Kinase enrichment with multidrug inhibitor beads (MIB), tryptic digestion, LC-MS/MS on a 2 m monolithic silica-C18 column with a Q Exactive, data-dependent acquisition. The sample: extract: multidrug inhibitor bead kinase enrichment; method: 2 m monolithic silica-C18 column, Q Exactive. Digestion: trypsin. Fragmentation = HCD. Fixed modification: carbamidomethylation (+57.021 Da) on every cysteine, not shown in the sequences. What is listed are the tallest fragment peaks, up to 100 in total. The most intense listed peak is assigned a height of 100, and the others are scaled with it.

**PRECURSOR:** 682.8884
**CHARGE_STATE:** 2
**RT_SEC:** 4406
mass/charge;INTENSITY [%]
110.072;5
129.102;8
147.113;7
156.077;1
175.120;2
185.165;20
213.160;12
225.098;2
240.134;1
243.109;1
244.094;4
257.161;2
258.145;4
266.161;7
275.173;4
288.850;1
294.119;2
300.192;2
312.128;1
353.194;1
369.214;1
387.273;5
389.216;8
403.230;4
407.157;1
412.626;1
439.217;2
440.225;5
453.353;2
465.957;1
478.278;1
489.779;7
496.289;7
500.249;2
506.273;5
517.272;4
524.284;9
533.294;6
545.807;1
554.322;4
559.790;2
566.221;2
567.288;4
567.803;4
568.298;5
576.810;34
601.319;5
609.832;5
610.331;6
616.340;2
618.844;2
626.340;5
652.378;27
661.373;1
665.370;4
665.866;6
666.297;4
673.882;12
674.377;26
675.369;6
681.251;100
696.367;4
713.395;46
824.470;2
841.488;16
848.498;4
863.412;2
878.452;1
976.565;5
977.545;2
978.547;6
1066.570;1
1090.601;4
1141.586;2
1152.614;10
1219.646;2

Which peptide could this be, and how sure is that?
LVSSHKPVQNQK
Estimated probability: 99%

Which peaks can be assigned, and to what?
110.072: immonium H
129.102: y1-H2O
147.113: y1
185.165: a2
213.160: b2
225.098: internal SH
243.109: internal QN
257.161: y2-H2O
258.145: y2-NH3
266.161: internal HK
275.173: y2
300.192: b3
353.194: internal SHK
369.214: b4-H2O
389.216: y3
440.225: internal SSHK
489.779: y8^2
496.289: a5
500.249: y4-NH3
506.273: b5-H2O
517.272: y4
524.284: b5
533.294: y9^2
545.807: b10^2
567.288: internal PVQNQ
567.803: y10-H2O^2
568.298: y10-NH3^2
576.810: y10^2
601.319: b11-NH3^2
609.832: b11^2
610.331: b11^2 isotope
616.340: y5
626.340: y11^2
652.378: b6
673.882: parent-H2O^2
674.377: parent-NH3^2
696.367: y6-NH3
713.395: y6
824.470: y7-NH3
841.488: y7
848.498: b8
976.565: b9
978.547: y8
1090.601: b10
1152.614: y10

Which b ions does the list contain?
b2, b3, b5, b6, b8, b9, b10 and b11.

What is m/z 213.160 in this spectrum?
What appears at m/z 213.160 is b2, namely the first 2 residues (LV), charge 1+.

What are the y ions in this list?
y1, y2, y3, y4, y5, y6, y7, y8, y9, y10 and y11.

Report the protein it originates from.
Aurora kinase A (AURKA, O14965), residues 64 to 75.